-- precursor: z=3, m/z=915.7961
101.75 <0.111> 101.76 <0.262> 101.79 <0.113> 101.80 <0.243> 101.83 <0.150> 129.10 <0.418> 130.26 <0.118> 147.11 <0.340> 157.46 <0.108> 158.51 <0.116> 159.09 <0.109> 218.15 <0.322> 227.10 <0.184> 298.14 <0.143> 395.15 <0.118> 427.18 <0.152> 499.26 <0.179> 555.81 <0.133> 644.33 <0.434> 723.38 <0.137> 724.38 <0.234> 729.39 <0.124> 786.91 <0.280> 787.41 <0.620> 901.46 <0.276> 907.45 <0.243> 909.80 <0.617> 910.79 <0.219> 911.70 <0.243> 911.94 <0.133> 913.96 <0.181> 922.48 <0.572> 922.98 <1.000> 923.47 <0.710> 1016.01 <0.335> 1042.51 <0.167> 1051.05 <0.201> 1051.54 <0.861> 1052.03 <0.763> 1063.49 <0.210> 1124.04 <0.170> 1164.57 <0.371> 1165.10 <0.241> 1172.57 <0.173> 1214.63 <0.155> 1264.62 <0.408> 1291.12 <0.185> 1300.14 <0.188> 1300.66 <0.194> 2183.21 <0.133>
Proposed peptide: no reliable match

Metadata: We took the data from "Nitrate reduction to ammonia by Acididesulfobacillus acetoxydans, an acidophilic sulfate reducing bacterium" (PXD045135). Species sampled: Acididesulfobacillus acetoxydans. Experimental condition: strain: DSM 29876; material: cells; medium: anoxic basal medium with glycerol and yeast extract; time: mid-exponential phase; treatment: sulfate as electron acceptor (20 mM sulfate). Peptides were generated by digestion with trypsin. Spectra were acquired by HCD fragmentation; the instrument was Orbitrap Exploris 480.